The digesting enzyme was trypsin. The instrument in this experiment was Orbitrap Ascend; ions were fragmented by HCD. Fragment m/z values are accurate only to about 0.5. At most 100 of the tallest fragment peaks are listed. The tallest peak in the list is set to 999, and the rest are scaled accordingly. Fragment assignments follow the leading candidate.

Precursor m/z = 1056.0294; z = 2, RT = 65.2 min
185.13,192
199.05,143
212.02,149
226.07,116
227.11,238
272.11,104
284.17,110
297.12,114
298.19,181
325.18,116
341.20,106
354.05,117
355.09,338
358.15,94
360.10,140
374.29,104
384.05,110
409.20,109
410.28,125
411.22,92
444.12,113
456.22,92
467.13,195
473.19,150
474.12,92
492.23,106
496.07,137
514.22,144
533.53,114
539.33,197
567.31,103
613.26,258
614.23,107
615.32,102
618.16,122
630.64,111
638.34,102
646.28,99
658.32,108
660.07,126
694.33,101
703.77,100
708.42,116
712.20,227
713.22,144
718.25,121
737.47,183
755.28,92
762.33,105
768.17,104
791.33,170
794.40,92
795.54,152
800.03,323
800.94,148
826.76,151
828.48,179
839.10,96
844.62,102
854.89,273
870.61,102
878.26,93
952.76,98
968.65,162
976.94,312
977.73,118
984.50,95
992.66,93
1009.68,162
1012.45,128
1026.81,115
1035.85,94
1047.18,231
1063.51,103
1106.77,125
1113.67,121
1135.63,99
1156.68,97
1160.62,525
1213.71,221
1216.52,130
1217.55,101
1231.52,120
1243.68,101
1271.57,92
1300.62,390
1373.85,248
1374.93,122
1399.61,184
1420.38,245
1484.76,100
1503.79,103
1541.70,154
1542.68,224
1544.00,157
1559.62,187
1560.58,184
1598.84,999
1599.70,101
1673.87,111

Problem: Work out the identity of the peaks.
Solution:
y1 +R[+10.0083] 185.13
y2 +L 298.19
y4 +QI 539.33
y5 +V 638.34
y6 +V 737.47
y9 +SNA 1009.68
y10 +F 1156.68
y11 +G 1213.71
y12 +C[+57.0215] 1373.85
y14 +PQ 1598.84
y14 2+ 800.03
y17 2+ +PEQ 976.94
y13-NH3 1484.76
p-H2O 2+ 1047.18
y12 M+1 1374.93
y14 M+1 1599.70

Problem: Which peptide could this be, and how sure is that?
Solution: GTPEQPQC[+57.0215]GFSNAVVQILR[+10.0083] - 0.99